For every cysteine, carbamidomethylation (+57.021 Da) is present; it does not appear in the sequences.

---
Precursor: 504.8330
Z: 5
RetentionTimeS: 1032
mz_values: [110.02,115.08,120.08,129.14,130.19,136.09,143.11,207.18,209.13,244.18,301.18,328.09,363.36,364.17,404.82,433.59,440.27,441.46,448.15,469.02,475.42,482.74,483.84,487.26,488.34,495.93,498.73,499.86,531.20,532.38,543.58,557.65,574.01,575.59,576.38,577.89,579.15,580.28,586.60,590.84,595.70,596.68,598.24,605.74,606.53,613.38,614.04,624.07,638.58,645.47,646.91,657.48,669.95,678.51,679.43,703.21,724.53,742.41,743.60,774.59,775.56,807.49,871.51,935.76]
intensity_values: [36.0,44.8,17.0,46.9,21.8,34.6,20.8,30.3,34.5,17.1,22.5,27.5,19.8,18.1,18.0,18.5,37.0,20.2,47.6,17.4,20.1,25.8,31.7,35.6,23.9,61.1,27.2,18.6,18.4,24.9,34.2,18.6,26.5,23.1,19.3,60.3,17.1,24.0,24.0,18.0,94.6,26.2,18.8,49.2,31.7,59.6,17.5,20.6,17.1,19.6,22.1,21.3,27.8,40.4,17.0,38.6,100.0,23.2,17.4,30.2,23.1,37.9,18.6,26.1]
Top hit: AAAHHYGAQCDKPNKEFM(+15.99)LCR
Estimated confidence: very strong
Not ruled out: none
PTMs: oxidation on M18 | Formula: C106H162N34O32S3 | Intensity explained: 25%
Peak labels: 448.15 y3; 742.41 y5; 605.74 y9^2; 669.95 y10^2; 807.49 y12^2; 935.76 y15^2; 624.07 y15^3; 678.51 y16^3; 143.11 b2; 646.91 b12-18^2; 115.08 a2; 871.51 y6 or y13^2; 110.02 immonium H; 120.08 immonium F; 136.09 immonium Y

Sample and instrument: Proteolysis was carried out with trypsin. The experiment used Orbitrap Eclipse as its mass spectrometer. Fragments were measured at unit resolution, so match them within 0.5 m/z.